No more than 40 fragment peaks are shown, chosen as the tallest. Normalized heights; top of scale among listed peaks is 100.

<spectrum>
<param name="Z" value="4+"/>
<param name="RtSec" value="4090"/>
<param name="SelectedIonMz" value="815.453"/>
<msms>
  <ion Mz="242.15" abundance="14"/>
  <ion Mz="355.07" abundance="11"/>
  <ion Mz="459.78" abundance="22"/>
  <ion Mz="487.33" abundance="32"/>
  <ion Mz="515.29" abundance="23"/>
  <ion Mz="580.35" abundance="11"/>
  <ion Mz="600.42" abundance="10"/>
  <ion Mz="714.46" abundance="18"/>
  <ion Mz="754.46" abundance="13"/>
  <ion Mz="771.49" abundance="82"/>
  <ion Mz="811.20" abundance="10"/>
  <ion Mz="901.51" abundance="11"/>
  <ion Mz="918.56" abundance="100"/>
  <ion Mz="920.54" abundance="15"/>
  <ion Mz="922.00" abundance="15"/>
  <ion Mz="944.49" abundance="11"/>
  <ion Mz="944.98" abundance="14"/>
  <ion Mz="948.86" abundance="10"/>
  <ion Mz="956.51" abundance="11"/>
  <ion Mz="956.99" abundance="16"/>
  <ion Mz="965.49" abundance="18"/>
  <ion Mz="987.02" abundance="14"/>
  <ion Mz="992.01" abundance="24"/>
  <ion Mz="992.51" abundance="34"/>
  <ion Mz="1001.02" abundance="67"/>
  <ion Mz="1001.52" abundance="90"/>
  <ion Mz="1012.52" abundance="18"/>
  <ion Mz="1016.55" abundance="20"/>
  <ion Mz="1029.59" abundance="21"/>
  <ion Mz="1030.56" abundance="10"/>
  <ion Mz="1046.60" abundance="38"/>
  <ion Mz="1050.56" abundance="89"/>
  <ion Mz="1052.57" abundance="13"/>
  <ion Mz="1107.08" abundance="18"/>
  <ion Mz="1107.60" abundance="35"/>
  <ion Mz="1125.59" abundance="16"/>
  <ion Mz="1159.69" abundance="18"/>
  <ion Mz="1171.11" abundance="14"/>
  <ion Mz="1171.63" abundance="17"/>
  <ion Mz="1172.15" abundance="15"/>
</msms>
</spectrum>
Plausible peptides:
- VLGFSHEEIISMLRMVSAVLQFGNIALKR (good)
PTMs: none
Chemical formula: C147H244N40O39S2
Intensity explained: 86%
Bond coverage: 12 of 28
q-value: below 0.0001
From protein: Myosin-14 (MYH14, Q7Z406)
Location: 354-382
Species: Homo sapiens
Assignments: 918.56 y8, 1001.52 b18^2 M+1, 1050.56 b19^2, 771.49 y7, 1001.02 b18^2, 1046.60 y9, 1107.60 b10-18, 992.51 b18-17^2, 487.33 y4, 992.01 b18-18^2, 515.29 y9-17^2, 459.78 y8^2, 1029.59 y9-17, 714.46 y6, 1107.08 b20^2, 965.49 b17^2, 1159.69 y10, 1012.52 b9, 1125.59 b10, 956.99 b17-17^2, 922.00 b16^2, 242.15 LQ internal, 1171.11 b21^2, 754.46 y7-17, 956.51 b17-18^2, 580.35 y10^2, 901.51 y8-17, 600.42 y5, 811.20 p-17^4

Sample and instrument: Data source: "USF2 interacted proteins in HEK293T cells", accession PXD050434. The sample comes from Homo sapiens. Experimental condition: strain: HEK293T; material: cells; genotype: overexpression of GFP-USF2; treatment: GFP-Trap pull-down (bait GFP-USF2); extract: GFP-Trap eluate. The digesting enzyme was trypsin. The mass spectrometer used was Orbitrap Exploris 240, with HCD as the fragmentation method.